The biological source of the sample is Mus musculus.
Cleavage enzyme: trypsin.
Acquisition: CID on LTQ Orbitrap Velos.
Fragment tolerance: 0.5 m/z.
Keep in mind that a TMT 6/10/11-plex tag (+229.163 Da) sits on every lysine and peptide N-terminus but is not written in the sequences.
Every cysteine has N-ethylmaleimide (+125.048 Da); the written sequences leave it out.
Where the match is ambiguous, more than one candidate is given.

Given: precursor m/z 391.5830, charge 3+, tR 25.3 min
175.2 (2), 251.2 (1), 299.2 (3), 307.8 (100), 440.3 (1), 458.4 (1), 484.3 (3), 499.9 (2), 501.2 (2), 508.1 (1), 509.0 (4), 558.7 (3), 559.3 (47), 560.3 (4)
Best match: LTDIGIRR - good
Molecular formula: C48[13C]4H94N15[15N]O14
Error: +2.7 ppm
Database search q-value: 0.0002
Protein match: Long-chain specific acyl-CoA dehydrogenase, mitochondrial (Acadl, A0A0R4J083)
Location: 44-51
Neutral mass: 1171.727 Da
Order not fixed by the main ion series: L1-D3, I4-R7
Matched peaks: y1 = 175.2 | y5++ = 307.8 | b3 = 559.3 | b7++ = 499.9 | y4-NH3 = 484.3 | b3 13C = 560.3